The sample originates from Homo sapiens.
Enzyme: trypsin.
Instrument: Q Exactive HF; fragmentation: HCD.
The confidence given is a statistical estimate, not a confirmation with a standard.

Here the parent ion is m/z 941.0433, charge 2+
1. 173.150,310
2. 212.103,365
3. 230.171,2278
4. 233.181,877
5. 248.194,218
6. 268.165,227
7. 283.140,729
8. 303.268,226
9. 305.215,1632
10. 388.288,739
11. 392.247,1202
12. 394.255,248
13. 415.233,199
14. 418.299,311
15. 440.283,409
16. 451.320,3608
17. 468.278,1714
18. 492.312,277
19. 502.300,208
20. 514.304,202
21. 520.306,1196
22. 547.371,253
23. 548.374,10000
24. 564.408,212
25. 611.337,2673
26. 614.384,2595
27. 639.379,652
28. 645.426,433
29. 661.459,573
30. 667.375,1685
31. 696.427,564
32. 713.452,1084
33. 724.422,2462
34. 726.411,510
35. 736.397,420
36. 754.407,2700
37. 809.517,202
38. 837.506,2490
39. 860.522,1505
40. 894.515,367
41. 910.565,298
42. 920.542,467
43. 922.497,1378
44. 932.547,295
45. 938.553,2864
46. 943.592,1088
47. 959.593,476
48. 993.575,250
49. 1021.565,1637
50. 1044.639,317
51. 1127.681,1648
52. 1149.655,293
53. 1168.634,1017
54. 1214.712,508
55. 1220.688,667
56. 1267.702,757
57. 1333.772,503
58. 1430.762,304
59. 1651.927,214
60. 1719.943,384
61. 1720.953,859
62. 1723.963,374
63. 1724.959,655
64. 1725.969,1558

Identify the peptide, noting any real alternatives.
(tmtpro)-SQFSPAVFVYK(tmtpro) (prob. 99%)

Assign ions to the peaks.
mz,ion
451.320,y1
614.384,y2
713.452,y3
860.522,y4
959.593,y5
1127.681,y7
1214.712,y8
392.247,b1
520.306,b2
667.375,b3
754.407,b4
922.497,b6
1021.565,b7
1168.634,b8
1267.702,b9
1430.762,b10
696.427,y3-NH3
502.300,b2-H2O
736.397,b4-H2O
492.312,a2
639.379,a3
726.411,a4
993.575,a7
268.165,PAV internal
415.233,PAVF internal
514.304,PAVFV internal
305.215,cleaved tag

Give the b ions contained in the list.
b1, b2, b3, b4, b6, b7, b8, b9 and b10.

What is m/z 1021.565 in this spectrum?
m/z 1021.565 corresponds to b7, i.e. the first 7 residues (SQFSPAV), charge 1+.

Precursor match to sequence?
Since the calculated m/z is 941.0419, the error works out to +1.5 ppm.